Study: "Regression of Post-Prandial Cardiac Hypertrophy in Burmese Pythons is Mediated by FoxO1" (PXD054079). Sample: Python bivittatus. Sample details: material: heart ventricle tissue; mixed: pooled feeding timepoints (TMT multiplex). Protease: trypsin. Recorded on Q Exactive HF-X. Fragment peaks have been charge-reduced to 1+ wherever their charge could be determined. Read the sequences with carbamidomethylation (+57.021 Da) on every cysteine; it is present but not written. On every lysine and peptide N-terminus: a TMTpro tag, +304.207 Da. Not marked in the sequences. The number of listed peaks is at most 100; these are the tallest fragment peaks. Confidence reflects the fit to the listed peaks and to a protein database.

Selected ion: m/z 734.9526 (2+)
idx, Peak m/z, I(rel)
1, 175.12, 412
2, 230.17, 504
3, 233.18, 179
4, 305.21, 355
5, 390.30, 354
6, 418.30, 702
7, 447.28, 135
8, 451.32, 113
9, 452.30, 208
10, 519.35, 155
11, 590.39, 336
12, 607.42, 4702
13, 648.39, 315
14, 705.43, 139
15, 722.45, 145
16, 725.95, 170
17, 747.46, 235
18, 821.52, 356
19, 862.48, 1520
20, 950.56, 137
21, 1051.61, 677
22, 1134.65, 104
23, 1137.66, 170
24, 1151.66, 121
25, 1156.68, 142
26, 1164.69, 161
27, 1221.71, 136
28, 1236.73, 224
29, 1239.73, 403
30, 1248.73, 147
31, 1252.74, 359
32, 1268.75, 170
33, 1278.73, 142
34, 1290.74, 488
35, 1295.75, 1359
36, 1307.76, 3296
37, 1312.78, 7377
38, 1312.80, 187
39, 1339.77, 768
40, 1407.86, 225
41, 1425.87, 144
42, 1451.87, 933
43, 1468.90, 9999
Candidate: ITEVDKR (confidence 0.99)
Molecular formula: C52[13C]14H115N13[15N]4O19
Calculated monoisotopic mass: 1467.8906 Da
Precursor error: +0.0 ppm
Cleavages seen: 6 of 6
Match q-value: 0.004
Order not shown by the fragments: none
Assigned peaks:
- 175.12: y(1)+
- 305.21: tag ion
- 390.30: a(1)+
- 418.30: b(1)+
- 519.35: b(2)+
- 590.39: y(2)-NH3+
- 607.42: y(2)+
- 648.39: b(3)+
- 705.43: y(3)-NH3+
- 722.45: y(3)+
- 725.95: prec-H2O++
- 747.46: b(4)+
- 821.52: y(4)+
- 862.48: b(5)+
- 950.56: y(5)+
- 1051.61: y(6)+
- 1468.90: prec+